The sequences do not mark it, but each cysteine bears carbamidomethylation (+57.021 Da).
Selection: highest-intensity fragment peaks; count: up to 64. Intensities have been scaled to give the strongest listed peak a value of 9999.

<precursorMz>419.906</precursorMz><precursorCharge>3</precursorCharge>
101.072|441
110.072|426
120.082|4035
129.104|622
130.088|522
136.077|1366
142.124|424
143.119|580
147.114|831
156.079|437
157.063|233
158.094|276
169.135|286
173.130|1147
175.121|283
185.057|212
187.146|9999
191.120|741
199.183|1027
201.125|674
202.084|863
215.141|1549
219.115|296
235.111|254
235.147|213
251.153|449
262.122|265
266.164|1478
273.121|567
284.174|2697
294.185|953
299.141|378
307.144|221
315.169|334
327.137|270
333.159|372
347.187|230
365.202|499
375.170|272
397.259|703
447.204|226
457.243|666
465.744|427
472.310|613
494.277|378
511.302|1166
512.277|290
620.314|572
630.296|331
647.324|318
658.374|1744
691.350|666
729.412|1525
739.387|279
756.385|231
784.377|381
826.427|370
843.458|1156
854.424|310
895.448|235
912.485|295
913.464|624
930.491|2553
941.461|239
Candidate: TLISNAFNIHK
Estimated probability: 0.99
Molecular formula: C57H92N16O16
Theoretical neutral mass: 1256.6877 Da
Intensity explained: 74%
Bonds covered: 9 of 10
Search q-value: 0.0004
Neutral mass: 1256.696 Da
Fragment assignments:
110.072  immonium H
120.082  immonium F
129.104  y(1)-18
130.088  y(1)-17
147.114  y(1)
173.130  internal-IS-28
187.146  a(2)
191.120  internal-AF-28
201.125  internal-IS
202.084  internal-SN
215.141  b(2)
219.115  internal-AF
251.153  internal-IH
262.122  internal-FN
266.164  y(2)-18
273.121  internal-SNA
284.174  y(2)
315.169  internal-ISN
333.159  internal-NAF
397.259  y(3)
447.204  internal-NAFN
465.744  y(8)^2+
494.277  y(4)-17
511.302  y(4)
512.277  b(5)-17
658.374  y(5)
729.412  y(6)
826.427  y(7)-17
843.458  y(7)
912.485  y(8)-18
913.464  y(8)-17
930.491  y(8)

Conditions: Digestion was done with trypsin. Which instrument and fragmentation? Orbitrap Fusion Lumos and HCD.